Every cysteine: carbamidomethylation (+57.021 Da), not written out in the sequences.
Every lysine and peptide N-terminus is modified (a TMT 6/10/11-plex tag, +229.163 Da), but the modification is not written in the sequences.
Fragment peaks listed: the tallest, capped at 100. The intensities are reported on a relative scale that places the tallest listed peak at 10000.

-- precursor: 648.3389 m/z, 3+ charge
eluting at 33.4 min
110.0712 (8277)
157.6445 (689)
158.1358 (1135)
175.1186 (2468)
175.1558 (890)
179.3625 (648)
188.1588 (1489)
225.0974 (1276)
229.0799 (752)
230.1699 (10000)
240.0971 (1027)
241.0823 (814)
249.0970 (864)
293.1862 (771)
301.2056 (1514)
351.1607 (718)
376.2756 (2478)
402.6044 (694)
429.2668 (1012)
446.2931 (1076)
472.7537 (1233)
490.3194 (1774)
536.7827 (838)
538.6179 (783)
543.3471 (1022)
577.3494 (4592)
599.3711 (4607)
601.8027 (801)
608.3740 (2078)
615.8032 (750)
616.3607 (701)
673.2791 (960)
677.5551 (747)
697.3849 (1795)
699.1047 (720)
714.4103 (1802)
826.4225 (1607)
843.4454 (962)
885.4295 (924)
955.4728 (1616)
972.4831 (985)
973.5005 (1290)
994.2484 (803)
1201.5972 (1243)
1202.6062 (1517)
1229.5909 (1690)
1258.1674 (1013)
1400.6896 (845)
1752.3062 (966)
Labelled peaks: Imm-H at 110.07 | whole tag at 230.17 | b3^2+ at 293.19 | b1 at 301.21 | y1 at 376.28 | b2 at 429.27 | y2 at 490.32 | y3 at 577.35 | b4-NH3 at 697.38 | b4 at 714.41 | b5-NH3 at 826.42 | b5 at 843.45 | b6-NH3 at 955.47 | b6 at 972.48 | a8 at 1201.60 | a8 13C at 1202.61 | b8 at 1229.59
Candidate: AQREEEQEHSNK
Certainty: 99%
PTMs: only the fixed ones
Chemical formula: C74[13C]8H133N23[15N]2O29
Precursor mass error: +2.0 ppm
Bond coverage: 10 of 11
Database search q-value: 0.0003
Neutral mass: 1941.995 Da
Residues whose order the peaks leave open: Q7-E8

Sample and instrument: This sample is of Homo sapiens origin. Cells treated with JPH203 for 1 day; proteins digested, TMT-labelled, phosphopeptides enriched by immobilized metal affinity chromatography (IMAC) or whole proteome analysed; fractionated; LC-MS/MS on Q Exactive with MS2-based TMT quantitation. Conditions of this sample: strain: KKU-100; material: biliary tract cancer cells; extract: whole proteome. Protein digestion was performed with trypsin. The experiment used Q Exactive as its mass spectrometer.